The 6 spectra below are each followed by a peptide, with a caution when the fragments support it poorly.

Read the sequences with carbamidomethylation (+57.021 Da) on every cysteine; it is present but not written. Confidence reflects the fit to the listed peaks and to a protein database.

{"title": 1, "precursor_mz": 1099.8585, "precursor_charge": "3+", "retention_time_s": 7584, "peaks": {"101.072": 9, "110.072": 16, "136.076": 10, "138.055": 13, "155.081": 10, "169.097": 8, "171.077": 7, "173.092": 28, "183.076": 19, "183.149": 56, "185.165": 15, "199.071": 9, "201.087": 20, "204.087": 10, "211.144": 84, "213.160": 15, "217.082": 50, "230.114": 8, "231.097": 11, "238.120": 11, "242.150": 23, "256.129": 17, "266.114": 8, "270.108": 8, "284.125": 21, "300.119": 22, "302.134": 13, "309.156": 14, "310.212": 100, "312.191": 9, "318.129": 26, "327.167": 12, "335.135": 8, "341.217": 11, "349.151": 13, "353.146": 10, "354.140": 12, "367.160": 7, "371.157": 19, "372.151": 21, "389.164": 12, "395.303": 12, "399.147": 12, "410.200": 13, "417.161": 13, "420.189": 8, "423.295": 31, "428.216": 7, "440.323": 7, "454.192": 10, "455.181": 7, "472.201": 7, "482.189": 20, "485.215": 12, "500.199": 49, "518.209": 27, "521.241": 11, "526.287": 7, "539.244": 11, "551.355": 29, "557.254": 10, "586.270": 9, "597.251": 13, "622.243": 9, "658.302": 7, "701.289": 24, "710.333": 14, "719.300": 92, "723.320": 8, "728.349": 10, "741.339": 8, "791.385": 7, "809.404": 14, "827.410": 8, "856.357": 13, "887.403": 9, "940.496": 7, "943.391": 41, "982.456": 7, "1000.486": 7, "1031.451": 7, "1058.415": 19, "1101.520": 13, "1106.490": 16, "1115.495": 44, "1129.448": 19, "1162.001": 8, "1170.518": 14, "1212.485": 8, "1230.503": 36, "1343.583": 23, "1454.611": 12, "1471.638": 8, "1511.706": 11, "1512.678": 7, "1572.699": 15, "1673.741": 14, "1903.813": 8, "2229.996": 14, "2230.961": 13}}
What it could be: {"EATDTPIVIQPASATETTQLTADSHPSYHTD": 0.99}
Explained intensity: 79%
Order taken from the database: E1-A2, P6-I7, P11-A12, S13-A14, T15-E16, S27-Y28, H29-D31
Identified fragments: 372.151 -> y3, 622.243 -> y5, 719.300 -> y6, 856.357 -> y7, 943.391 -> y8, 472.201 -> y8²⁺, 1058.415 -> y9, 1129.448 -> y10, 1230.503 -> y11, 1343.583 -> y12, 1471.638 -> y13, 1572.699 -> y14, 1673.741 -> y15, 1903.813 -> y17, 1031.451 -> y19²⁺, 2229.996 -> y21, 1115.495 -> y21²⁺, 201.087 -> b2, 302.134 -> b3, 417.161 -> b4, 518.209 -> b5, 728.349 -> b7, 827.410 -> b8, 940.496 -> b9, 217.082 -> y2-H2O, 354.140 -> y3-H2O, 701.289 -> y6-H2O, 1212.485 -> y11-H2O, 1454.611 -> y13-NH3, 1106.490 -> y21-H2O²⁺, 1170.518 -> y22-H2O²⁺, 183.076 -> b2-H2O, 284.125 -> b3-H2O, 399.147 -> b4-H2O, 500.199 -> b5-H2O, 597.251 -> b6-H2O, 710.333 -> b7-H2O, 809.404 -> b8-H2O, 173.092 -> a2, 389.164 -> a4, 169.097 -> int PA, 183.149 -> int PI-CO, 185.165 -> int IV-CO, 211.144 -> int PI, 213.160 -> int IV, 230.114 -> int TQ, 231.097 -> int TE, 238.120 -> int PAS-H2O, 242.150 -> int IQ, 256.129 -> int PAS, 300.119 -> int TDT-H2O, 310.212 -> int PIV, 312.191 -> int TPI, 318.129 -> int TDT, 327.167 -> int PASA, 341.217 -> int VIQ, 423.295 -> int PIVI, 428.216 -> int PASAT, 485.215 -> int HPSY, 551.355 -> int PIVIQ, 557.254 -> int PASATE, 101.072 -> Imm-Q, 110.072 -> Imm-H, 136.076 -> Imm-Y

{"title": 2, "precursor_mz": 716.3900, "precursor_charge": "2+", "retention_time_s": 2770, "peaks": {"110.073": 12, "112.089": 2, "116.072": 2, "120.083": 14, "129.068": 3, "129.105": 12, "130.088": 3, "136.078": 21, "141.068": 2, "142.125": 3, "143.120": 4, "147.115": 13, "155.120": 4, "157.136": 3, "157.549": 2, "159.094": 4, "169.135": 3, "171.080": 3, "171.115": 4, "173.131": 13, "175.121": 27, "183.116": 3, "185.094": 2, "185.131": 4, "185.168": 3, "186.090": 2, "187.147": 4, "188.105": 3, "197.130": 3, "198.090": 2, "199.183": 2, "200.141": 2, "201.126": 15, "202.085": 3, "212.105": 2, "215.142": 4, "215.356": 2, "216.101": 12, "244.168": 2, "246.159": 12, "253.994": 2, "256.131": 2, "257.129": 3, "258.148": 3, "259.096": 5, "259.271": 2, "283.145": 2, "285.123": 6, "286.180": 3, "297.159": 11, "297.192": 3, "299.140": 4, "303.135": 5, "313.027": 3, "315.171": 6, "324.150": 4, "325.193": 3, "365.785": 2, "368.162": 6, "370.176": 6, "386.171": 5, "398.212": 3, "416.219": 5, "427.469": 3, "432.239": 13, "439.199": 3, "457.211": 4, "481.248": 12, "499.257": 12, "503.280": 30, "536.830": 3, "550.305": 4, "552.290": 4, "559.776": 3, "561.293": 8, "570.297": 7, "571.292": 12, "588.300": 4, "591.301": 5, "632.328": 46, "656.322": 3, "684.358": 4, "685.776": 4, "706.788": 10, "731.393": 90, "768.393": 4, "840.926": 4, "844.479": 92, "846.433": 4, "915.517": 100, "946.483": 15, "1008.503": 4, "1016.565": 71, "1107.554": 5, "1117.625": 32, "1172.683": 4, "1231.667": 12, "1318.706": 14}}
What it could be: {"LSNTTAIVEAWAR": 0.99}
Explained intensity: 66%
Order taken from the database: L1-S2
Identified fragments: 175.121 -> y1, 246.159 -> y2, 432.239 -> y3, 503.280 -> y4, 632.328 -> y5, 731.393 -> y6, 844.479 -> y7, 915.517 -> y8, 1016.565 -> y9, 1117.625 -> y10, 1231.667 -> y11, 201.126 -> b2, 315.171 -> b3, 416.219 -> b4, 550.305 -> y10-H2O²⁺, 183.116 -> b2-H2O, 297.159 -> b3-H2O, 398.212 -> b4-H2O, 499.257 -> b5-H2O, 570.297 -> b6-H2O, 173.131 -> a2, 157.136 -> int AI-CO, 185.131 -> int AI, 188.105 -> int NT-CO, 198.090 -> int NT-H2O, 202.085 -> int SN, 216.101 -> int NT, 285.123 -> int SNT-H2O, 286.180 -> int TAI, 303.135 -> int SNT, 112.089 -> Imm-R-NH3, 159.094 -> Imm-W

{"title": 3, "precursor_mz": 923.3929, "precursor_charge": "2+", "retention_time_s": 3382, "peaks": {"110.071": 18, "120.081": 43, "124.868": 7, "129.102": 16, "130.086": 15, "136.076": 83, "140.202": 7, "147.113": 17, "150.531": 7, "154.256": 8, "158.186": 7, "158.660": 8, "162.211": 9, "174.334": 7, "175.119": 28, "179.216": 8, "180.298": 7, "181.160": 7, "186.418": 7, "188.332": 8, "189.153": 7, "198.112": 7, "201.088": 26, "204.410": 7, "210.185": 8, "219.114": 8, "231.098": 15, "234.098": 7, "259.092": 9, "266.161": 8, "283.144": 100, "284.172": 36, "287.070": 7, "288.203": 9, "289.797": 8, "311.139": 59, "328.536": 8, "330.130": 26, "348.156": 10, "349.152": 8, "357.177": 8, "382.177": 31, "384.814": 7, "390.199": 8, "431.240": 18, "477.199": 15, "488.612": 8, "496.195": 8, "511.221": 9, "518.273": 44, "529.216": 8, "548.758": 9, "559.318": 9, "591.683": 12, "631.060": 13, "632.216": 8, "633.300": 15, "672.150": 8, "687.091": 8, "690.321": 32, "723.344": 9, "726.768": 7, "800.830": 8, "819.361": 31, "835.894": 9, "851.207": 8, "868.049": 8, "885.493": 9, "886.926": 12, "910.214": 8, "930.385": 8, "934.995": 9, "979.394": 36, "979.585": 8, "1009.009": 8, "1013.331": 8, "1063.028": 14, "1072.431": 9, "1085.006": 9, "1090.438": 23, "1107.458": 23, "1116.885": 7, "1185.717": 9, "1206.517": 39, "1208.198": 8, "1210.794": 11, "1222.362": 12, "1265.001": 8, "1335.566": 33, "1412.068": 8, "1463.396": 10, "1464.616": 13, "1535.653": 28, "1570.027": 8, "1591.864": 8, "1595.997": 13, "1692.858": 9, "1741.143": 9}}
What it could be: {"YFAEEVQCEGN[+0.9840]SFHK": 0.99}
Explained intensity: 59%
Order taken from the database: Y1-F2
Identified fragments: 147.113 -> y1, 284.172 -> y2, 431.240 -> y3, 518.273 -> y4, 633.300 -> y5, 690.321 -> y6, 819.361 -> y7, 979.394 -> y8, 1107.458 -> y9, 1206.517 -> y10, 1335.566 -> y11, 1464.616 -> y12, 1535.653 -> y13, 311.139 -> b2, 382.177 -> b3, 511.221 -> b4, 129.102 -> y1-H2O, 130.086 -> y1-NH3, 266.161 -> y2-H2O, 283.144 -> a2, 201.088 -> int AE, 219.114 -> int FA, 231.098 -> int EE-CO, 259.092 -> int EE, 330.130 -> int AEE, 348.156 -> int FAE, 357.177 -> int EVQ, 477.199 -> int FAEE, 110.071 -> Imm-H, 120.081 -> Imm-F, 136.076 -> Imm-Y

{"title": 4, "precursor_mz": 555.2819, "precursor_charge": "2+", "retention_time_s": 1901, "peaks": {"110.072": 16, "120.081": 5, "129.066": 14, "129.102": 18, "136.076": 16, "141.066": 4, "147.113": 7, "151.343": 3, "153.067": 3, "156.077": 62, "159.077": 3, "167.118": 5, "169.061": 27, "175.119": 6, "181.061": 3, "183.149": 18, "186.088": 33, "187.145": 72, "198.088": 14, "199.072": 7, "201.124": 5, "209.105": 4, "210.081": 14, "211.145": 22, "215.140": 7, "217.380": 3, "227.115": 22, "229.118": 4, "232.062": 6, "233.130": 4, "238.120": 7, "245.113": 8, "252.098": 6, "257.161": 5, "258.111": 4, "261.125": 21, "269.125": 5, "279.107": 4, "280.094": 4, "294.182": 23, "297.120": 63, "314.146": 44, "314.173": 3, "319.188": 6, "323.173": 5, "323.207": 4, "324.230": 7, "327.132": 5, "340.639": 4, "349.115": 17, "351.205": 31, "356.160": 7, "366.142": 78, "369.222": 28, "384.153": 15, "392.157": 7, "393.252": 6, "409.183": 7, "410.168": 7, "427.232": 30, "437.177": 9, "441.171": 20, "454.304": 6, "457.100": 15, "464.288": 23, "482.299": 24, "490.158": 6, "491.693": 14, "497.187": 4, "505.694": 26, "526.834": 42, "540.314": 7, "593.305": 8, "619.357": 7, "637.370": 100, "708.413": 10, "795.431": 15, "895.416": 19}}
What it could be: {"EGQSAPLLSAH": 0.90}
Explained intensity: 37%
Order taken from the database: E1-Q3
Identified fragments: 156.077 -> y1, 227.115 -> y2, 314.146 -> y3, 427.232 -> y4, 540.314 -> y5, 637.370 -> y6, 319.188 -> y6²⁺, 708.413 -> y7, 795.431 -> y8, 209.105 -> y2-H2O, 619.357 -> y6-H2O, 169.061 -> b2-H2O, 297.120 -> b3-H2O, 384.153 -> b4-H2O, 159.077 -> a2, 324.230 -> int PLL, 482.299 -> int PLLSA, 110.072 -> Imm-H

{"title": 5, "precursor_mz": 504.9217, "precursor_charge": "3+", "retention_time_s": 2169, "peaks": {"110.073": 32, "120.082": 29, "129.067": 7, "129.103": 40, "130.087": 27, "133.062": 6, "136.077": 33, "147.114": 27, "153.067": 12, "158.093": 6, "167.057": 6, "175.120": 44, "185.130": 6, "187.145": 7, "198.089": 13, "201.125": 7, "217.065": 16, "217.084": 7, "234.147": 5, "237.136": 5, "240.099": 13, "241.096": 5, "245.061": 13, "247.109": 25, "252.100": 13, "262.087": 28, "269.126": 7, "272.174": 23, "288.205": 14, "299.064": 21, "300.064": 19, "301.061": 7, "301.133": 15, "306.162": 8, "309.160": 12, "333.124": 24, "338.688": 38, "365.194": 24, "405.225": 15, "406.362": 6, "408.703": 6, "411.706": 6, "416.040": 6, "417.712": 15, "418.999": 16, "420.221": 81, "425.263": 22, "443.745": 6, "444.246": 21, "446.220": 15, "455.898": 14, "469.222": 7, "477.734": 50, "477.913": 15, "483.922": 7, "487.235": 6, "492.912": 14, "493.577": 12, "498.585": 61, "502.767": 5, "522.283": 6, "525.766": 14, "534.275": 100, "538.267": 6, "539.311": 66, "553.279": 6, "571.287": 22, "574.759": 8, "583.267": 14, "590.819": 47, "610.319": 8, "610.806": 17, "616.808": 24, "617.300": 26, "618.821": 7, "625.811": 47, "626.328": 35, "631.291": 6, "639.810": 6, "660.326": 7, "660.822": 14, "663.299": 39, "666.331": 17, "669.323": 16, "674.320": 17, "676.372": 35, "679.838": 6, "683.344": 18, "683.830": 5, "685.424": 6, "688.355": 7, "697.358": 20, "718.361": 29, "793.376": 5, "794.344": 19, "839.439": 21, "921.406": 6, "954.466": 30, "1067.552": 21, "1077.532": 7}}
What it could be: {"M[+15.9949]NALLDYHNHIR": 0.99}
Explained intensity: 48%
Order taken from the database: none
Identified fragments: 175.120 -> y1, 288.205 -> y2, 425.263 -> y3, 539.311 -> y4, 676.372 -> y5, 338.688 -> y5²⁺, 839.439 -> y6, 420.221 -> y6²⁺, 954.466 -> y7, 477.734 -> y7²⁺, 1067.552 -> y8, 534.275 -> y8²⁺, 590.819 -> y9²⁺, 626.328 -> y10²⁺, 683.344 -> y11²⁺, 262.087 -> b2, 333.124 -> b3, 674.320 -> b6, 158.093 -> y1-NH3, 522.283 -> y4-NH3, 411.706 -> y6-NH3²⁺, 469.222 -> y7-NH3²⁺, 525.766 -> y8-NH3²⁺, 198.089 -> b2-CH4SO, 245.061 -> b2-NH3, 269.126 -> b3-CH4SO, 660.822 -> b11-H2O²⁺, 185.130 -> int AL, 301.133 -> int YH, 365.194 -> int NHI, 110.073 -> Imm-H, 136.077 -> Imm-Y

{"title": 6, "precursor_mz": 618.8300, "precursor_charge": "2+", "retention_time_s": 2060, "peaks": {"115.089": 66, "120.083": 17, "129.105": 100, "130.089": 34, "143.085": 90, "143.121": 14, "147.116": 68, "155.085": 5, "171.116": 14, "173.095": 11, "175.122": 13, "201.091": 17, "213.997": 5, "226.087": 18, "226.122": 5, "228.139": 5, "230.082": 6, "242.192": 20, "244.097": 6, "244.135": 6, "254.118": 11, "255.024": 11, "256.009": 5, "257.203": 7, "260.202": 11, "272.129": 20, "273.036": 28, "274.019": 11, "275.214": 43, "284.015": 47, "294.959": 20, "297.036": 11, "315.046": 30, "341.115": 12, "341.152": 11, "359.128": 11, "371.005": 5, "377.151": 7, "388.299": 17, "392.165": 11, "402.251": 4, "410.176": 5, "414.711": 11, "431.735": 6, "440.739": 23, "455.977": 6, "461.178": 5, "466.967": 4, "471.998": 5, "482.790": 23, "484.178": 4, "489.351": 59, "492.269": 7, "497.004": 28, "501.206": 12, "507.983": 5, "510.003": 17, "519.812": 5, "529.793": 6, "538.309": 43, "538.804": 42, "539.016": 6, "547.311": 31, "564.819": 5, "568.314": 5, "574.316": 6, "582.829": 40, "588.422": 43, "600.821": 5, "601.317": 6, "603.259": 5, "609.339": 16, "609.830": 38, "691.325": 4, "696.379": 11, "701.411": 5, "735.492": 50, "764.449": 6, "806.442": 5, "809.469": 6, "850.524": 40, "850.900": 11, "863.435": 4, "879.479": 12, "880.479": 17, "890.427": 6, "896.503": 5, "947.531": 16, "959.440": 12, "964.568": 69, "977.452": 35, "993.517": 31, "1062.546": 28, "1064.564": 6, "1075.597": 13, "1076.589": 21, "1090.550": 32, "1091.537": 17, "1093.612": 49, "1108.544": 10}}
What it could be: {"AAEN[+0.9840]DFVTLKK": 0.60, "AAENDFVTLKK via the M+1 peak": 0.30}
Deamidation and a 13C precursor both add about 1 Da.
Identified fragments (best match): 388.299 -> y3, 272.129 -> b3, 1090.550 -> b10, 947.531 -> y8-H2O, 254.118 -> b3-H2O, 1062.546 -> a10, 609.830 -> precursor-H2O²⁺, 120.083 -> Imm-F

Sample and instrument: Sample species: Homo sapiens. Fragmentation used: HCD.